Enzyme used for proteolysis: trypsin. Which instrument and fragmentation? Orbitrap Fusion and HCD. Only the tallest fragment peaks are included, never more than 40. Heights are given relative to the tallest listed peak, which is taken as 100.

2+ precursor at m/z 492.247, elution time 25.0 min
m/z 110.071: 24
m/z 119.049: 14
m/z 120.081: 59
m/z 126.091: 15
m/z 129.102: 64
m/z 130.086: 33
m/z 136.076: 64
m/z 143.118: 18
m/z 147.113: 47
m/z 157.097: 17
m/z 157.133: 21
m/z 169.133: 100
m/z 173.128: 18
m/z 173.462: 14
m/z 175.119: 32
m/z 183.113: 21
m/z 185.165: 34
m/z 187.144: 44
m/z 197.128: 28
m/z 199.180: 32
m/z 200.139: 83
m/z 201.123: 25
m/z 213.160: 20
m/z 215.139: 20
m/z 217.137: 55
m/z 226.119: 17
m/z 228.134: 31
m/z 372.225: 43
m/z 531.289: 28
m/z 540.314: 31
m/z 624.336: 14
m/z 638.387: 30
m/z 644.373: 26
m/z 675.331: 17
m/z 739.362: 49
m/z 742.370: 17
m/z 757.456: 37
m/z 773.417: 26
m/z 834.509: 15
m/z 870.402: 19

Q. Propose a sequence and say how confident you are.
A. LMDSFTAAK 0.99

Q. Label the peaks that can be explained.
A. 120.08 Imm-F; 129.10 y1-H2O; 130.09 y1-NH3; 147.11 y1; 200.14 y2-H2O; 201.12 y2-NH3; 217.14 a2; 372.23 y4-H2O; 624.34 y6; 739.36 y7; 870.40 y8

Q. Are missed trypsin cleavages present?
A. Missed sites: 0.

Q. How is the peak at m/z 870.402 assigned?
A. The ion at m/z 870.402 is y8, corresponding to the last 8 residues (MDSFTAAK), charge 1+.

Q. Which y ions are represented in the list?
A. y1, y6, y7 and y8.